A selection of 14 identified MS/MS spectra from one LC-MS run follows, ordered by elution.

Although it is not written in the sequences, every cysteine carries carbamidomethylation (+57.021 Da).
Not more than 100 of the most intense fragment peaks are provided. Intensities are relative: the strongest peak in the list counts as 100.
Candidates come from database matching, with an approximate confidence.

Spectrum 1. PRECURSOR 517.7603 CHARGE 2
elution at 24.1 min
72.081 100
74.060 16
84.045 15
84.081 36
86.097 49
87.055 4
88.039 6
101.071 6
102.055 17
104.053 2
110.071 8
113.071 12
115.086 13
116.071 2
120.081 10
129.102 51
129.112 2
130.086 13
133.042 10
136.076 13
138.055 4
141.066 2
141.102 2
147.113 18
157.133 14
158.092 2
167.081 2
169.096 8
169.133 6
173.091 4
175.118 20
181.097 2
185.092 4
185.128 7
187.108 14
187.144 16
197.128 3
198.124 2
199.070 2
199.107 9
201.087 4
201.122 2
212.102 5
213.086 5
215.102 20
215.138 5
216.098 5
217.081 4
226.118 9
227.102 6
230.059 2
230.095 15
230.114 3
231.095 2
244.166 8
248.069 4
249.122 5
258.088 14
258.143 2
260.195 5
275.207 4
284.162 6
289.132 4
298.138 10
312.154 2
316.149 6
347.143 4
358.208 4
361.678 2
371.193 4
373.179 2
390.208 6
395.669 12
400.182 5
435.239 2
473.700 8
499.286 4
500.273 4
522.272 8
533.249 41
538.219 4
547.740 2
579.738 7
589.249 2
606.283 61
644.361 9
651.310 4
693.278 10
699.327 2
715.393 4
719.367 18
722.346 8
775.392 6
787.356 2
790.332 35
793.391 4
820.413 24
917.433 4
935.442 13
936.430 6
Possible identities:
- VDTISEQSR | very strong, 99%
Order not fixed by the main ion series: S5-E6, Q7-S8
Ion assignments: immonium V at 72.081 | y5 at 606.283 | immonium L/I at 86.097 | y7 at 820.413 | y1 at 175.118 | b2 at 215.102 | y6 at 719.367 | immonium E at 102.055 | immonium T at 74.060 | immonium E-H2O at 84.045 | a2 at 187.108 | y8 at 935.442 | b3-H2O at 298.138 | immonium D at 88.039 | b3 at 316.149 | y3 at 390.208 | immonium Q at 101.071 | y8-H2O at 917.433 | y1-NH3 at 158.092 | y3-NH3 at 373.179 | immonium R at 129.112

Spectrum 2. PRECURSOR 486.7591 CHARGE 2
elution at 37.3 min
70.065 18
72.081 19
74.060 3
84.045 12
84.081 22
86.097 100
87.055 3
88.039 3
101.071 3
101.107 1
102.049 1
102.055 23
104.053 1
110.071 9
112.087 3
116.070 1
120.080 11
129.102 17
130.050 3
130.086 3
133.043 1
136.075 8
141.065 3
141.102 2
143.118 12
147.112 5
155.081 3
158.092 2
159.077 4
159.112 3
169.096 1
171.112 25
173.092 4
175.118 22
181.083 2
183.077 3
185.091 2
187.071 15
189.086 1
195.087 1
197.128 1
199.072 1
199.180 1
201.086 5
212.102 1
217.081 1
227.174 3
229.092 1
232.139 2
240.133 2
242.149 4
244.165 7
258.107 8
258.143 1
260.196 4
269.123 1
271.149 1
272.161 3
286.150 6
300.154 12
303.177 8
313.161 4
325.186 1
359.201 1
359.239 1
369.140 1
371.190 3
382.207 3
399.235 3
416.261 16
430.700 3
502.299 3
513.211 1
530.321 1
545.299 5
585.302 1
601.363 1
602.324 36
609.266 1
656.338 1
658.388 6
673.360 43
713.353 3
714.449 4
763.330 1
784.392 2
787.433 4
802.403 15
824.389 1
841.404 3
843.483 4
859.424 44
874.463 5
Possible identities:
- LGEAGELQR | very strong, 99%
Order not fixed by the main ion series: none
Ion assignments: immonium L/I at 86.097 | y8 at 859.424 | y6 at 673.360 | y5 at 602.324 | b2 at 171.112 | immonium E at 102.055 | y1 at 175.118 | y3 at 416.261 | y7 at 802.403 | internal-GE at 187.071 | b3 at 300.154 | a2 at 143.118 | immonium E-H2O at 84.045 | internal-GEA at 258.107 | y2 at 303.177 | y2-NH3 at 286.150 | internal-EA at 201.086 | y4 at 545.299 | internal-GE-CO at 159.077 | internal-LQ at 242.149 | internal-EA-CO at 173.092 | a3 at 272.161 | b4 at 371.190 | immonium R-NH3 at 112.087 | internal-EA-H2O at 183.077 | y3-NH3 at 399.235 | immonium Q at 101.071 | y1-NH3 at 158.092 | y7-H2O at 784.392 | y6-NH3 at 656.338 | y5-NH3 at 585.302

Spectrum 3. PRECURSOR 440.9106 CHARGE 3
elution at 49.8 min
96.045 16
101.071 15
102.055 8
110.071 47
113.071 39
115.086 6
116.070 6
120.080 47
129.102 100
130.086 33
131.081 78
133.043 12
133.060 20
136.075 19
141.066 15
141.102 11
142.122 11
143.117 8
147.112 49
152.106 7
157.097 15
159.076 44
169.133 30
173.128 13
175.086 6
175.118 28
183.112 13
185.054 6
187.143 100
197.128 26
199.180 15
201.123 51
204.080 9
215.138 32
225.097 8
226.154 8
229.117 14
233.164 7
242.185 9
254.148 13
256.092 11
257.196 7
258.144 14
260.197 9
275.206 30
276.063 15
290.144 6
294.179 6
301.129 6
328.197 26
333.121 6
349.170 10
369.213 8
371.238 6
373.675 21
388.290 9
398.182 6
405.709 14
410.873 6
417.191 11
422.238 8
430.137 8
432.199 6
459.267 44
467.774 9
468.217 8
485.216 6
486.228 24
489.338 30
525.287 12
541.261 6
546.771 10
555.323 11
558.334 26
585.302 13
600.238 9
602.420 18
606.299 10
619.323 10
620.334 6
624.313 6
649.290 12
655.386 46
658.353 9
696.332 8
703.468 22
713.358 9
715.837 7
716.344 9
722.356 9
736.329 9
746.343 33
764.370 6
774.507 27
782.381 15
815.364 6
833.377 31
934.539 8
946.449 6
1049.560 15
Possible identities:
- GTIDCATITIKK | very strong, 99%
Order not fixed by the main ion series: G1-T2
Ion assignments: y1-H2O at 129.102 | a2 at 131.081 | y1 at 147.112 | b2 at 159.076 | y1-NH3 at 130.086 | y2 at 275.206 | y4 at 489.338 | y7 at 774.507 | y6 at 703.468 | y5 at 602.420 | b2-H2O at 141.066 | y9 at 1049.560 | b3-H2O at 254.148 | y9++ at 525.287 | immonium C(cam) at 133.043 | y3 at 388.290 | y8++ at 467.774 | b6-H2O at 600.238 | y8 at 934.539 | y2-H2O at 257.196 | internal-CAT at 333.121

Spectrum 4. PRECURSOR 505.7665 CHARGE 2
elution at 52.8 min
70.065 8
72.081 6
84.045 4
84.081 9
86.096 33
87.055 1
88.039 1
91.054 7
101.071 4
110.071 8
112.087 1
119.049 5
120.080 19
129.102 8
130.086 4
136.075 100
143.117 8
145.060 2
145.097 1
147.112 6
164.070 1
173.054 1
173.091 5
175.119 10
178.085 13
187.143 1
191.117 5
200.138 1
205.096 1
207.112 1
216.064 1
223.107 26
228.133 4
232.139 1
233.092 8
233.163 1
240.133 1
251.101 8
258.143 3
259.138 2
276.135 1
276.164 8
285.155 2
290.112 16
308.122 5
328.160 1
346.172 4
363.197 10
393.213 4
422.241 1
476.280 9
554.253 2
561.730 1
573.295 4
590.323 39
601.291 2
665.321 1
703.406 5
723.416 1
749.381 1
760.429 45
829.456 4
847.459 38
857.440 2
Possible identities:
- YSGSTLGIGR | very strong, 99%
Order not fixed by the main ion series: S4-I8
Ion assignments: immonium Y at 136.075 | y8 at 760.429 | y9 at 847.459 | immonium L/I at 86.096 | a2 at 223.107 | b3-H2O at 290.112 | y1 at 175.119 | b2 at 251.101 | b2-H2O at 233.092 | y7 at 703.406 | b3 at 308.122 | internal-GIG at 228.133 | y9-H2O at 829.456 | internal-SG at 145.060 | y2 at 232.139 | immonium R-NH3 at 112.087

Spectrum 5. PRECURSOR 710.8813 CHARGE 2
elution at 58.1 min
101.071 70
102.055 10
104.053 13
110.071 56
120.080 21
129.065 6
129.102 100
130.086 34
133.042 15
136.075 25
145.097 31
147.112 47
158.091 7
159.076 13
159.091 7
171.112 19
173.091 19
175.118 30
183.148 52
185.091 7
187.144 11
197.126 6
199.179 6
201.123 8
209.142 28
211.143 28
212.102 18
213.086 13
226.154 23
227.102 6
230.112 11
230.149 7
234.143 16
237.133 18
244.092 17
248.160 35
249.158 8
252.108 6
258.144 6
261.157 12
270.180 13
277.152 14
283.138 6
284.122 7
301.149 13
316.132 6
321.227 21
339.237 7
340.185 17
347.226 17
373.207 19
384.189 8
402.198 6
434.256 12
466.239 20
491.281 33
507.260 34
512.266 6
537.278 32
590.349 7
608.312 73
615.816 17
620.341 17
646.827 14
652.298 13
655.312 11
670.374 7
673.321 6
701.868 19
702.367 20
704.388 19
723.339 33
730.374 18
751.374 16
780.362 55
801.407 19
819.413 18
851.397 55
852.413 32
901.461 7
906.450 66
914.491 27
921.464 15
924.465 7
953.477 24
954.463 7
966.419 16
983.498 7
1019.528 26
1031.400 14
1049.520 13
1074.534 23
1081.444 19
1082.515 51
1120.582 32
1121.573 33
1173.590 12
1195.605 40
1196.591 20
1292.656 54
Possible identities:
- KPLETTMLCVTK | very strong, 99%
Order not fixed by the main ion series: none
Ion assignments: y1-H2O at 129.102 | y11 at 1292.656 | y9 at 1082.515 | y1 at 147.112 | y10 at 1195.605 | y2 at 248.160 | y4 at 507.260 | y1-NH3 at 130.086 | b8 at 914.491 | y8 at 953.477 | b2 at 226.154 | b9 at 1074.534 | b3-H2O at 321.227 | precursor-NH3++ at 702.367 | b7 at 801.407 | precursor-H2O++ at 701.868 | y3 at 347.226 | y5 at 620.341 | internal-PLE at 340.185 | y6 at 751.374 | immonium C(cam) at 133.042 | y11++ at 646.827 | immonium M at 104.053 | b10 at 1173.590 | immonium E at 102.055 | b3 at 339.237 | b6 at 670.374 | y2-H2O at 230.149 | internal-PLETTM at 673.321

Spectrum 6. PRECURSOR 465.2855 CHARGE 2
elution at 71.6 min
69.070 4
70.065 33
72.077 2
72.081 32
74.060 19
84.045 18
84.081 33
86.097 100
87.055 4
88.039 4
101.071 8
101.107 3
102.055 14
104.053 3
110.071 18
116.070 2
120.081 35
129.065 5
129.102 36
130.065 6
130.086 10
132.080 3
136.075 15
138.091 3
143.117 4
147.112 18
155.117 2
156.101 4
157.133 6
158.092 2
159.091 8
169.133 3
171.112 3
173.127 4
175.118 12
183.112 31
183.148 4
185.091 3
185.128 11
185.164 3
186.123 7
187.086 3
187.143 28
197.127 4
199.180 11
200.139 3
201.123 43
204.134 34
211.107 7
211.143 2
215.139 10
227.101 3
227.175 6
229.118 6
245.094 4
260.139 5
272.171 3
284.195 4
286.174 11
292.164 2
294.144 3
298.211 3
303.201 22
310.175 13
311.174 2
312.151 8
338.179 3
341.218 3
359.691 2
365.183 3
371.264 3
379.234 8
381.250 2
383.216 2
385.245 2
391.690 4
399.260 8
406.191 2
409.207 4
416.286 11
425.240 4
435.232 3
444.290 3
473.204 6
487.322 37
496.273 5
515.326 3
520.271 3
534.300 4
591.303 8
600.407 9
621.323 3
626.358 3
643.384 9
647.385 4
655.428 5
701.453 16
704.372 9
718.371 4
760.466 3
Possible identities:
- EVTIALVGK | very strong, 99%
Order not fixed by the main ion series: E1-V2
Ion assignments: immonium L/I at 86.097 | a2 at 201.123 | y5 at 487.322 | y1-H2O at 129.102 | y2 at 204.134 | immonium K-NH3 at 84.081 | immonium V at 72.081 | internal-TI-CO at 187.143 | y3 at 303.201 | immonium T at 74.060 | y1 at 147.112 | immonium E-H2O at 84.045 | y7 at 701.453 | a1 at 102.055 | y3-NH3 at 286.174 | y4 at 416.286 | internal-IA at 185.128 | y1-NH3 at 130.086 | internal-TI at 215.139 | y6 at 600.407 | b3-H2O at 312.151 | y4-NH3 at 399.260 | y2-H2O at 186.123 | b2-H2O at 211.107 | b2 at 229.118 | internal-IA-CO at 157.133 | b5-H2O at 496.273 | internal-ALV at 284.195 | internal-TI-H2O at 197.127 | b4-H2O at 425.240 | internal-IAL at 298.211 | immonium K at 101.107 | internal-ALVG at 341.218 | internal-VTIA at 385.245

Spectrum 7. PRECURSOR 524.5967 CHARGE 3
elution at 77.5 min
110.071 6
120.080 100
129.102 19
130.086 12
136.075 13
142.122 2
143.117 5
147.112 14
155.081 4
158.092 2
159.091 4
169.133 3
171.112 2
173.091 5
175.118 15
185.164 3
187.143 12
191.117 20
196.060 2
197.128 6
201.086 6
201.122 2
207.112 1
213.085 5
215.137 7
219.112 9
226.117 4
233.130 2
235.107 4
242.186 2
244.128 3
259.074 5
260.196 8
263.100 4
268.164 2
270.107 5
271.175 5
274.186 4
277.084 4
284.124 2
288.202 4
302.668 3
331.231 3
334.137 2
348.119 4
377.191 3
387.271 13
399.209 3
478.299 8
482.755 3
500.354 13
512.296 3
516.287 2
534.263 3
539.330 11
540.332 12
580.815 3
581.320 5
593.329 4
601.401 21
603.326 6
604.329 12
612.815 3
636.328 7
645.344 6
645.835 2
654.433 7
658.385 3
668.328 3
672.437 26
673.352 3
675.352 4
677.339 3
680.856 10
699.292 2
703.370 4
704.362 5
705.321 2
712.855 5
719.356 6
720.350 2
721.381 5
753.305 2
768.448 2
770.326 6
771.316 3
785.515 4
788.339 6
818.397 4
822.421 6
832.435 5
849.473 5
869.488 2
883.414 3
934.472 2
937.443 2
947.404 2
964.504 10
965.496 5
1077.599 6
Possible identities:
- FAEM(+15.99)IDKQDFALK | very strong, 99%
Order not fixed by the main ion series: none
Ion assignments: immonium F at 120.080 | a2 at 191.117 | y1-H2O at 129.102 | y1 at 147.112 | y1-NH3 at 130.086 | y12-CH4SO++ at 680.856 | y8 at 964.504 | b2 at 219.112 | y2 at 260.196 | y4 at 478.299 | y9 at 1077.599 | y6-NH3 at 704.362 | y6 at 721.381 | y7 at 849.473 | y12++ at 712.855 | internal-AEM(+15.99) at 348.119 | y6-H2O at 703.370 | y5 at 593.329 | y3 at 331.231 | y11++ at 677.339 | y8++ at 482.755 | y10++ at 612.815 | y10-CH4SO++ at 580.815 | y11-H2O++ at 668.328 | internal-DFA at 334.137 | y2-H2O at 242.186

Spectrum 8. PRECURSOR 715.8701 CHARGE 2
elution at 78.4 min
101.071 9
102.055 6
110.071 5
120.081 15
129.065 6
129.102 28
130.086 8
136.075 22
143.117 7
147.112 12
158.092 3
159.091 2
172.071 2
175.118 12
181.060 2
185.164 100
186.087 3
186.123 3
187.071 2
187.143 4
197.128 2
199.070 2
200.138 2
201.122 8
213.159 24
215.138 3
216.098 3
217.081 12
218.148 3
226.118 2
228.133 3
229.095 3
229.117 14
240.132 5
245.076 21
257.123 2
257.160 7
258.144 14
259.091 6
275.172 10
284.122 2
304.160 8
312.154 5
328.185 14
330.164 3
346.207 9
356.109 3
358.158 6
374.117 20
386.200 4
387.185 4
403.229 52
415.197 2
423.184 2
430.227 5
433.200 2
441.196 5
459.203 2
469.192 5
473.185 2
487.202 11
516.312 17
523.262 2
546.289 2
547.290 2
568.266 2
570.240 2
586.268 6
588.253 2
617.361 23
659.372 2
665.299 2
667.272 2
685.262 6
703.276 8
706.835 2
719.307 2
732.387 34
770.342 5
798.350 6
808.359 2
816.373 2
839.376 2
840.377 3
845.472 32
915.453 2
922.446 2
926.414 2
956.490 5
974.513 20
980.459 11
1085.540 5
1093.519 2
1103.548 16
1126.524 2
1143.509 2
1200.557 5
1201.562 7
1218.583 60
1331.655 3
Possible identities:
- VIDEELDTIGAQK | very strong, 99%
Order not fixed by the main ion series: none
Ion assignments: a2 at 185.164 | y11 at 1218.583 | y4 at 403.229 | y7 at 732.387 | y8 at 845.472 | y1-H2O at 129.102 | b2 at 213.159 | y6 at 617.361 | internal-DE at 245.076 | internal-DEE at 374.117 | y9 at 974.513 | y5 at 516.312 | y10 at 1103.548 | internal-ID at 229.117 | b3 at 328.185 | y2-NH3 at 258.144 | y1 at 147.112 | internal-DT at 217.081 | internal-IDEE at 487.202 | y2 at 275.172 | y3 at 346.207 | immonium Q at 101.071 | y1-NH3 at 130.086 | internal-ID-CO at 201.122 | y2-H2O at 257.160 | y11-NH3 at 1201.562 | immonium E at 102.055 | internal-GA at 129.065 | internal-IDE at 358.158 | b5 at 586.268 | internal-EE at 259.091 | internal-LDT-H2O at 312.154 | y11-H2O at 1200.557 | b10 at 1085.540 | y9-H2O at 956.490 | y4-NH3 at 386.200 | internal-TI-CO at 187.143 | internal-DTIG at 387.185 | internal-TI at 215.138 | y12 at 1331.655 | internal-DEE-H2O at 356.109 | internal-LDT at 330.164 | internal-DT-H2O at 199.070 | internal-GAQ at 257.123 | internal-TI-H2O at 197.128 | b5-H2O at 568.266

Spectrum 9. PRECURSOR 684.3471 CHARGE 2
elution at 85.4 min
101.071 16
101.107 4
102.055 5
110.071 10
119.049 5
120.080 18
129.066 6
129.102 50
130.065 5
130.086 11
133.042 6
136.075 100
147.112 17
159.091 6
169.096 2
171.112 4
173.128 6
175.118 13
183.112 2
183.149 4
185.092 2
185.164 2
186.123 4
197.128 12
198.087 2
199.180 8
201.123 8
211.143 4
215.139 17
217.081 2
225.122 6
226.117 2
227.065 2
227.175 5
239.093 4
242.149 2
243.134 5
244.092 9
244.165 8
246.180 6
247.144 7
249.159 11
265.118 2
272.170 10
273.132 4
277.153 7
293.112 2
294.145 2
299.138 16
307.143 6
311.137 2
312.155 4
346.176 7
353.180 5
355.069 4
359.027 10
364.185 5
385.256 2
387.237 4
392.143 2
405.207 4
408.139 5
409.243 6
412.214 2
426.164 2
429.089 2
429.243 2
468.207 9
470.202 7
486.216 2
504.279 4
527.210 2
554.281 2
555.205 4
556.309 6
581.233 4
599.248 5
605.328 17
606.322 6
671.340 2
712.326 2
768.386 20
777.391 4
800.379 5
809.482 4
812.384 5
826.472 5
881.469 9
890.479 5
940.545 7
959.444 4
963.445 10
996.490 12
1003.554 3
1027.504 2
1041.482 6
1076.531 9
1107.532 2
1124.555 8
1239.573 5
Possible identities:
- KYIYEDFYVK | very strong, 99%
Order not fixed by the main ion series: none
Ion assignments: immonium Y at 136.075 | y1-H2O at 129.102 | immonium F at 120.080 | y1 at 147.112 | y1-NH3 at 130.086 | y7 at 963.445 | y8 at 1076.531 | y2 at 246.180 | y3 at 409.243 | y4 at 556.309 | b6 at 812.384 | internal-YED at 408.139 | immonium E at 102.055 | y6 at 800.379 | y9 at 1239.573 | b3-H2O at 387.237 | b7 at 959.444 | a1 at 101.107 | internal-YEDF at 555.205 | internal-DFY at 426.164 | internal-EDF at 392.143 | y5 at 671.340

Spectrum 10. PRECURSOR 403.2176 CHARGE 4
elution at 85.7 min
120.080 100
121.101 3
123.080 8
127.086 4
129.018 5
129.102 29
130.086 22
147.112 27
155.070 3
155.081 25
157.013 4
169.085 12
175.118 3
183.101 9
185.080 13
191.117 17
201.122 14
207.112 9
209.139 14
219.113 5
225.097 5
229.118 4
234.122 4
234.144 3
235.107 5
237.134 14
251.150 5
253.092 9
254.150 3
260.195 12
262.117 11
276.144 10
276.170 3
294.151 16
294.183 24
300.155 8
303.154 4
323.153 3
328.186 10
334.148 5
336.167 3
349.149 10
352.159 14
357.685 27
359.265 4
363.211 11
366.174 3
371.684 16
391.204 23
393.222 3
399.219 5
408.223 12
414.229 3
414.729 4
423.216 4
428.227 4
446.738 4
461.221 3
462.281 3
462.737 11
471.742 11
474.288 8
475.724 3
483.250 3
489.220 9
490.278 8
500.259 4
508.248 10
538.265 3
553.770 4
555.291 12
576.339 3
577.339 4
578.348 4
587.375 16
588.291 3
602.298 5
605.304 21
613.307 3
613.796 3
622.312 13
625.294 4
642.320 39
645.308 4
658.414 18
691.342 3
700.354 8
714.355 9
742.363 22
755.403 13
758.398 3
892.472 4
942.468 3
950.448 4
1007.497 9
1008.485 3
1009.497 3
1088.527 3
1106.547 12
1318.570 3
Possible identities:
- IPGVHVDHLSFNFK | very strong, 99%
Order not fixed by the main ion series: I1-P2, G3-V4
Ion assignments: immonium F at 120.080 | y5 at 642.320 | y1-H2O at 129.102 | y1 at 147.112 | y2 at 294.183 | y3-NH3 at 391.204 | y1-NH3 at 130.086 | internal-PGVHVD at 605.304 | internal-HVD at 352.159 | y6 at 755.403 | y10++ at 622.312 | y4 at 555.291 | y9 at 1106.547 | y3 at 408.223 | internal-SFN at 349.149 | y8 at 1007.497 | internal-HVDH at 489.220 | internal-PGVHV at 490.278 | y12++ at 700.354 | y7++ at 446.738 | b8++ at 428.227 | y7 at 892.472 | y5-NH3 at 625.294 | internal-PGV at 254.150 | y2-H2O at 276.170 | internal-DHL at 366.174 | internal-GVHV at 393.222 | y4-NH3 at 538.265 | y10-NH3++ at 613.796 | y10-H2O++ at 613.307 | y12-H2O++ at 691.342

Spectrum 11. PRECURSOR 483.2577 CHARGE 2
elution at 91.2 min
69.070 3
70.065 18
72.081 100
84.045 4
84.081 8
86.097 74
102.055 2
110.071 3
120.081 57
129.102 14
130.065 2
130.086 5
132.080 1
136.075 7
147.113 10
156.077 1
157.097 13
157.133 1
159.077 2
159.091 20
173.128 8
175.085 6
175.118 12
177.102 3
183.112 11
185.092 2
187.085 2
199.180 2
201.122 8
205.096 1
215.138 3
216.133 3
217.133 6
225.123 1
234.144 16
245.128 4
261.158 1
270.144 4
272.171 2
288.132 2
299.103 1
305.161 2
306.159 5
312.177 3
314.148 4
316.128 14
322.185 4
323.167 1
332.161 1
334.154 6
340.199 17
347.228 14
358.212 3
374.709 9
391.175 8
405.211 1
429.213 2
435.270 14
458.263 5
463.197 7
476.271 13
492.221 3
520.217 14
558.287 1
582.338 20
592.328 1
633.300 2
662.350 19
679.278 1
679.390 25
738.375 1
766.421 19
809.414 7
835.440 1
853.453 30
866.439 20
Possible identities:
- VGFWEISK | very strong, 99%
Order not fixed by the main ion series: none
Ion assignments: immonium V at 72.081 | immonium L/I at 86.097 | immonium F at 120.081 | y7 at 866.439 | immonium W at 159.091 | y5 at 662.350 | y2 at 234.144 | internal-WE at 316.128 | y3 at 347.228 | internal-GFWE at 520.217 | a2 at 129.102 | b2 at 157.097 | y4 at 476.271 | y1 at 147.113 | immonium K-NH3 at 84.081 | internal-GFW at 391.175 | internal-FWE at 463.197 | y6 at 809.414 | internal-FW at 334.154 | y1-NH3 at 130.086 | internal-FW-CO at 306.159 | y4-H2O at 458.263 | immonium E-H2O at 84.045 | internal-GF-CO at 177.102 | y2-H2O at 216.133 | internal-WE-CO at 288.132 | immonium E at 102.055 | internal-WEI at 429.213 | internal-GF at 205.096 | y6++ at 405.211 | y5-NH3++ at 323.167
Probably mixed in: ISSPFLFR, 2+, precursor 483.77. Ions: y1 at 175.118 | b2 at 201.122 | y2 at 322.185 | y3 at 435.270 | y4 at 582.338 | y5 at 679.390 | y6 at 766.421 | y7 at 853.453

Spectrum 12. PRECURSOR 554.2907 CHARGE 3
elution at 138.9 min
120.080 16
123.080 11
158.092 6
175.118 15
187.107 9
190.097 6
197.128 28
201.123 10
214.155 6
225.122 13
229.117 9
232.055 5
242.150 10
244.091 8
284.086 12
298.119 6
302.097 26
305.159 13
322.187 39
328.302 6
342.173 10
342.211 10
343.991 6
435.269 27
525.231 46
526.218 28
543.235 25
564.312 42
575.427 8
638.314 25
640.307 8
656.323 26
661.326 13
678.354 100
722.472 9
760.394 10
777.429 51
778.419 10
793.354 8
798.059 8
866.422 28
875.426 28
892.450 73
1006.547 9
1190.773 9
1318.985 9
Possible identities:
- QLEGDILDVNEIFR | very strong, 99%
Order not fixed by the main ion series: Q1-L2, E3-D5
Ion assignments: y5 at 678.354 | y7 at 892.450 | y6 at 777.429 | b5-H2O at 525.231 | y4 at 564.312 | y2 at 322.187 | b8-H2O at 866.422 | b5-NH3 at 526.218 | y7-NH3 at 875.426 | y3 at 435.269 | internal-EGD at 302.097 | b6 at 656.323 | b5 at 543.235 | b6-H2O at 638.314 | immonium F at 120.080 | y1 at 175.118 | y5-NH3 at 661.326 | b2-NH3 at 225.122 | y2-NH3 at 305.159 | internal-EGD-H2O at 284.086 | y6-NH3 at 760.394 | b2 at 242.150 | internal-DI-CO at 201.123 | internal-DI at 229.117 | internal-NE at 244.091 | y1-NH3 at 158.092 | a2 at 214.155

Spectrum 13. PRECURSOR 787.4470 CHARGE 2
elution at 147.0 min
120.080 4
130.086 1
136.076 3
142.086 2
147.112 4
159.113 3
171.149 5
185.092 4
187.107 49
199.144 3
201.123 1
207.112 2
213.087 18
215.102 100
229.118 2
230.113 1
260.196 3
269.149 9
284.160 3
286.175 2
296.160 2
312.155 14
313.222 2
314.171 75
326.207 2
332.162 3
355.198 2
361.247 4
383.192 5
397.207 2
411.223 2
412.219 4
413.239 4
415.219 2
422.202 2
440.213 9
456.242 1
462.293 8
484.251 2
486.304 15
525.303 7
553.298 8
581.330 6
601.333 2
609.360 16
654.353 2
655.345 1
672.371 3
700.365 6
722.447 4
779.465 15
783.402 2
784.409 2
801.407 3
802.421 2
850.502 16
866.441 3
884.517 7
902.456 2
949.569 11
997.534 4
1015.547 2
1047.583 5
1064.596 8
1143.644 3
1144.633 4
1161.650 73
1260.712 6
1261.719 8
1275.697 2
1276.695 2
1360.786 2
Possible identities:
- DVVVPDVAGIFTTLK | very strong, 99%
Order not fixed by the main ion series: D1-V2
Ion assignments: b2 at 215.102 | b3 at 314.171 | y11 at 1161.650 | a2 at 187.107 | internal-PD at 213.087 | y5 at 609.360 | y8 at 850.502 | y7 at 779.465 | internal-VPD at 312.155 | y9 at 949.569 | internal-PDVAG at 440.213 | y10 at 1064.596 | internal-PDVAGI at 553.298 | y12 M+1 at 1261.719 | y4 at 462.293 | y11++ at 581.330 | y12 at 1260.712 | internal-PDVA at 383.192 | internal-VV-CO at 171.149 | internal-PD-CO at 185.092 | immonium F at 120.080 | y6 at 722.447 | y3 at 361.247 | b4 at 413.239 | y11-NH3 at 1144.633 | y1 at 147.112 | internal-VV at 199.144 | y11-H2O at 1143.644 | y2 at 260.196 | b3-H2O at 296.160 | internal-VVPD at 411.223 | a3 at 286.175 | y1-NH3 at 130.086

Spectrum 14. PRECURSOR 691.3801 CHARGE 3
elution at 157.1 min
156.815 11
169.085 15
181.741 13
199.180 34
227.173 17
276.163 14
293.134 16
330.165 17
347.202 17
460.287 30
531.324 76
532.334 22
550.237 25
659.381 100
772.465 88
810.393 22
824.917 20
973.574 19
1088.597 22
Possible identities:
- LISDVQDTIDSLLQALATR | strong, 90%
Order not fixed by the main ion series: S3-L12, T18-R19
Ion assignments: y6 at 659.381 | y7 at 772.465 | y5 at 531.324 | a2 at 199.180 | y4 at 460.287 | b2 at 227.173 | y3 at 347.202 | internal-DTI at 330.165 | y2 at 276.163

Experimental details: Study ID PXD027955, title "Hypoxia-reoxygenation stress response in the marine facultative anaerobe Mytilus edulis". Sample species: Mytilus edulis. Sample conditions: material: digestive gland mitochondria; extract: phosphoprotein enrichment; treatment: normoxic control. Peptides were produced with trypsin as the protease. The mass spectrometer used for acquisition was Q Exactive.